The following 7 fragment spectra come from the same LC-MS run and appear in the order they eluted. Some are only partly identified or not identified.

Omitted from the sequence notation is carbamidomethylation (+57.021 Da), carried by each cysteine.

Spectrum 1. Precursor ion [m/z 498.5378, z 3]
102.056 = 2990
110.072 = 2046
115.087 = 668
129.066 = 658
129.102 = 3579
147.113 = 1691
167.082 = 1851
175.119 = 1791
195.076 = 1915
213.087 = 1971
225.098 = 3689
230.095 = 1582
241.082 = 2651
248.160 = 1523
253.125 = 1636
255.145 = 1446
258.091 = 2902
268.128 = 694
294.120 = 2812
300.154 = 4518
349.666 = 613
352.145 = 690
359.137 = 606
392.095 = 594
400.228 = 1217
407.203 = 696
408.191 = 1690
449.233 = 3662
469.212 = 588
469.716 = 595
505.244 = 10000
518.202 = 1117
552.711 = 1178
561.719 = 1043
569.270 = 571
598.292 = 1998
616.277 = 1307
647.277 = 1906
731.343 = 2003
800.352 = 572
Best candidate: EELSHS[Phospho]PEPCTK
Match confidence: high
Bonds covered: 7 of 11 | Order not fixed by the main ion series: E1-L3, H5-S6, P7-E8
Peak assignments: 147.113 (y_1), 248.160 (y_2), 408.191 (y_3), 505.244 (y_4), 253.125 (y_4++), 731.343 (y_6), 518.202 (y_8++), 561.719 (y_9++), 129.102 (y_1-H2O), 616.277 (y_5-H2O), 469.212 (y_8-H3PO4++), 552.711 (y_9-H2O++), 569.270 (y_10-H3PO4++), 241.082 (b_2-H2O), 102.056 (a_1), 225.098 (int SH), 230.095 (int PC-CO), 258.091 (int PC), 359.137 (int PCT), 392.095 (int SHS[Phospho]), 110.072 (Imm-H), 469.716 (y_8-H3PO4++ iso1)

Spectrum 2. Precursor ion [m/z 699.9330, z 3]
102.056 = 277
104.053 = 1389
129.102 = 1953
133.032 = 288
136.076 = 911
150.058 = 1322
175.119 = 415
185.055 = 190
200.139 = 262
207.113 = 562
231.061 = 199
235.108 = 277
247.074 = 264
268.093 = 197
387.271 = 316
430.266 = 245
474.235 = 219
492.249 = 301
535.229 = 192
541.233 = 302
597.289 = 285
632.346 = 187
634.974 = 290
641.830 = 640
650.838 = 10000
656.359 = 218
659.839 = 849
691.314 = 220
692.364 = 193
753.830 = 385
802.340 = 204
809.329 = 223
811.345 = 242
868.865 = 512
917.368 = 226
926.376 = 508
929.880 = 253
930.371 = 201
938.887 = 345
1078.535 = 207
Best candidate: YAKESLKEEDES[Phospho]DDDNM
Match confidence: high
Bonds covered: 6 of 16 | Order not fixed by the main ion series: Y1-A2, K3-E4, S5-L6, K7-E9, E11-N16
Peak assignments: 150.058 (y_1), 235.108 (b_2), 492.249 (b_4), 692.364 (b_6), 1078.535 (b_9), 597.289 (b_10++), 247.074 (y_2-NH3), 474.235 (b_4-H2O), 753.830 (b_13-H3PO4++), 811.345 (b_14-H3PO4++), 868.865 (b_15-H3PO4++), 207.113 (a_2), 102.056 (Imm-E), 104.053 (Imm-M), 136.076 (Imm-Y)

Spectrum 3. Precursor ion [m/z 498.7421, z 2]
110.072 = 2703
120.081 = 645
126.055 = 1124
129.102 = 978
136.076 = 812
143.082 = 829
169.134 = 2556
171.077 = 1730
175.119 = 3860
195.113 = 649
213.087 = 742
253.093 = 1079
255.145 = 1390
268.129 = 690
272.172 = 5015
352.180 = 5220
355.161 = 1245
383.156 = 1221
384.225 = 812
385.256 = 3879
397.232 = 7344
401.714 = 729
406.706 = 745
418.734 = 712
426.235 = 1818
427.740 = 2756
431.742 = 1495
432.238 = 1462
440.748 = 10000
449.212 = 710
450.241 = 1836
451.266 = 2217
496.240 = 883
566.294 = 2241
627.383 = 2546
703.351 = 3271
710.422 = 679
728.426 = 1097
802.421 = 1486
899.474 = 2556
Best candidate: S[Phospho]TTELLPR
Match confidence: medium
Other possibilities: ST[Phospho]TELLPR (very low)
Peak assignments under the best match: 175.119 (y_1), 272.172 (y_2), 385.256 (y_3), 627.383 (y_5), 728.426 (y_6), 255.145 (y_2-NH3), 710.422 (y_6-H2O), 171.077 (b_2-H3PO4)

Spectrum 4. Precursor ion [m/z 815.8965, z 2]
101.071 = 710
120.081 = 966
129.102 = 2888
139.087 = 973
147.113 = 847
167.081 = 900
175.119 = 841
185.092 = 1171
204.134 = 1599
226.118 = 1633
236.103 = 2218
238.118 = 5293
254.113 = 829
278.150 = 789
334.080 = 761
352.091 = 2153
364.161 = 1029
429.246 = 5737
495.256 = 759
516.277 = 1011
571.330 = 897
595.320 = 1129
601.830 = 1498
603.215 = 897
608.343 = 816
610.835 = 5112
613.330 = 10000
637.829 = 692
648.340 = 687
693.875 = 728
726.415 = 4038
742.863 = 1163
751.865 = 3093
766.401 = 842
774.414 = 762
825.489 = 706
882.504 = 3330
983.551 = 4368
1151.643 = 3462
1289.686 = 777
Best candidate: GAPSS[Phospho]PATGVLPSPQGK
Match confidence: fairly high
Bonds covered: 12 of 16 | Order not fixed by the main ion series: G1-A2, S4-S5, P6-A7, P14-Q15
Peak assignments: 147.113 (y_1), 204.134 (y_2), 429.246 (y_4), 516.277 (y_5), 613.330 (y_6), 726.415 (y_7), 825.489 (y_8), 882.504 (y_9), 983.551 (y_10), 1151.643 (y_12), 751.865 (y_15++), 226.118 (b_3), 129.102 (y_1-H2O), 595.320 (y_6-H2O), 610.835 (y_13-H3PO4++), 742.863 (y_15-H2O++), 101.071 (a_2), 167.081 (int PS-H2O), 185.092 (int PS), 334.080 (int PSS[Phospho]-H2O), 352.091 (int PSS[Phospho])

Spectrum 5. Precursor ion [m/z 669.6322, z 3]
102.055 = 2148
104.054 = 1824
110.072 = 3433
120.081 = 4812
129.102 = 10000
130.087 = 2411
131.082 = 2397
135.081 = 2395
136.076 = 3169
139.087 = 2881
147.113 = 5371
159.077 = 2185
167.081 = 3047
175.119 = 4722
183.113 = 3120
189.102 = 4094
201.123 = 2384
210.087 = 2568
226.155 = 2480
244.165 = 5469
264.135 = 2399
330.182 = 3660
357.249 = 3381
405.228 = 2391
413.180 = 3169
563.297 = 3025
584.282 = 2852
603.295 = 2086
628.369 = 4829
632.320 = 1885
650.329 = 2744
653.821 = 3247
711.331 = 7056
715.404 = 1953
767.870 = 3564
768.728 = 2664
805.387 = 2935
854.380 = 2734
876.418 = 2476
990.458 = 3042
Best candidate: ASS[Phospho]FLDTSKDCSPSSPLK
Match confidence: medium
Other possibilities: AS[Phospho]SFLDTSKDCSPSSPLK (very low)
Peak assignments under the best match: 147.113 (y_1), 357.249 (y_3), 628.369 (y_6), 715.404 (y_7), 990.458 (y_9), 603.295 (y_11++), 653.821 (y_12++), 711.331 (y_13++), 767.870 (y_14++), 159.077 (b_2), 129.102 (y_1-H2O), 130.087 (y_1-NH3), 131.082 (a_2), 120.081 (Imm-F)

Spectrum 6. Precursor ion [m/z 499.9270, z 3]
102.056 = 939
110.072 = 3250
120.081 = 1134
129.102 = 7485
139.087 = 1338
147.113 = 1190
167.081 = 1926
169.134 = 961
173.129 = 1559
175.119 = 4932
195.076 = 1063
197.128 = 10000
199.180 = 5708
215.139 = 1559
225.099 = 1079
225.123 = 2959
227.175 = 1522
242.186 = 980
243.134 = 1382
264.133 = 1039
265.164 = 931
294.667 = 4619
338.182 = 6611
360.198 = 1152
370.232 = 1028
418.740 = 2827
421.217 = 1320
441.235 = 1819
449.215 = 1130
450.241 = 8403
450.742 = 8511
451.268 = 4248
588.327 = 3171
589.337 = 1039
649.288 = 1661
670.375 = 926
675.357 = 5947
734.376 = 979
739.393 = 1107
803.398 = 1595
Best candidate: LLELKS[Phospho]PTELM[Oxidation]K
Match confidence: fairly high
Bonds covered: 3 of 11 | Order not fixed by the main ion series: E3-S6, P7-M11
Peak assignments: 147.113 (y_1), 734.376 (y_6), 227.175 (b_2), 129.102 (y_1-H2O), 670.375 (y_6-CH4SO), 803.398 (y_7-H3PO4), 199.180 (a_2), 102.056 (Imm-E)

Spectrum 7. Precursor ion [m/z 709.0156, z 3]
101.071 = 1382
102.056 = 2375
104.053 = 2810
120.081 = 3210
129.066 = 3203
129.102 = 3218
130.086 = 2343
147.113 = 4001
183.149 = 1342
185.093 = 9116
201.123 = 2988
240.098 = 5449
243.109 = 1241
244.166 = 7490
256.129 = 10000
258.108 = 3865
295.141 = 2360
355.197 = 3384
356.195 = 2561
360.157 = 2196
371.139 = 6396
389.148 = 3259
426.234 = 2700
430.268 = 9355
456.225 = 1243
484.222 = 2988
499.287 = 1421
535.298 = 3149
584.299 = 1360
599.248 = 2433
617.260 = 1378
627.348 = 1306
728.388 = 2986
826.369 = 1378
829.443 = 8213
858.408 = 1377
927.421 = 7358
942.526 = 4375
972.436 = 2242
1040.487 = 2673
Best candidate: EQMIDLQNLLTTQS[Phospho]PSVK
Match confidence: high
Bonds covered: 10 of 17 | Order not fixed by the main ion series: E1-Q2, I4-D5, L6-Q7, T12-S14, P15-V17
Peak assignments: 147.113 (y_1), 430.268 (y_4), 826.369 (y_7), 927.421 (y_8), 1040.487 (y_9), 258.108 (b_2), 389.148 (b_3), 617.260 (b_5), 858.408 (b_7), 972.436 (b_8), 129.102 (y_1-H2O), 130.086 (y_1-NH3), 499.287 (y_5-H3PO4), 627.348 (y_6-H3PO4), 728.388 (y_7-H3PO4), 829.443 (y_8-H3PO4), 942.526 (y_9-H3PO4), 240.098 (b_2-H2O), 371.139 (b_3-H2O), 484.222 (b_4-H2O), 599.248 (b_5-H2O), 102.056 (a_1), 185.093 (int PS), 243.109 (int QN), 356.195 (int LQN), 360.157 (int MID), 101.071 (Imm-Q), 104.053 (Imm-M)

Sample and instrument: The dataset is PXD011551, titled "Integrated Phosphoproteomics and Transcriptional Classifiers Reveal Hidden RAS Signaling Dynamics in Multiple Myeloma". Species: Homo sapiens. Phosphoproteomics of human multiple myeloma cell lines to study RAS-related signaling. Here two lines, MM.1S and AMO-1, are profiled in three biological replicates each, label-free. Sample conditions: health: multiple myeloma; strain: MM.1S; extract: phosphopeptide enrichment (Fe3+-IMAC). Proteolysis was carried out with trypsin. Data were collected with HCD fragmentation on Q Exactive Plus.